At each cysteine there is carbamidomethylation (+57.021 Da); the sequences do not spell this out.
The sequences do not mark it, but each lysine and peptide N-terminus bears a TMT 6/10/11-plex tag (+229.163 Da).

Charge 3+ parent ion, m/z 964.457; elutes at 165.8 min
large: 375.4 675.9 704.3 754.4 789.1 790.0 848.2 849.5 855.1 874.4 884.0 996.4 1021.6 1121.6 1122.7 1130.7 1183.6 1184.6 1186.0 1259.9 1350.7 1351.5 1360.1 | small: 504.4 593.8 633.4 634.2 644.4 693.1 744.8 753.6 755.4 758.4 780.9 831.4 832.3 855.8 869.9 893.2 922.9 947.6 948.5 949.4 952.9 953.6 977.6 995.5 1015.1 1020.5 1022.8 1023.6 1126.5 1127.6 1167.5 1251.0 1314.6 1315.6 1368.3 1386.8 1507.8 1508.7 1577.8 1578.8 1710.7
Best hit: WEVNN[Deamidated]FTTGAGVAMGMFNTEESIR [80%] / WEVN[Deamidated]NFTTGAGVAMGMFNTEESIR [15%]
From protein: Isocitrate dehydrogenase [NADP] (PAPYR_1538, A0ABQ8USP9)
Taxon: Paratrimastix pyriformis
Precursor neutral mass: 2890.349 Da
Matched peaks under the best match: y3 375.4; y4 504.4; y5 633.4; b3 644.4; b12²⁺ 754.4; b4 758.4; b14²⁺ 855.1; y8 995.5; b6 1020.5; b7 1121.6; y9 1126.5; y10 1183.6; b20-H2O²⁺ 1186.0; y11 1314.6; b10 1350.7; b13 1577.8

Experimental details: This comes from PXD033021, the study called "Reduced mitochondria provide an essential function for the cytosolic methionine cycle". Sample source (organism): Paratrimastix pyriformis. Sample conditions: material: cells; tmt channels: differential centrifugation subcellular fractions (LOPIT). Digestion enzyme: trypsin. Instrument: Orbitrap Fusion, CID. The fragment scans are low resolution (about ±0.5 m/z).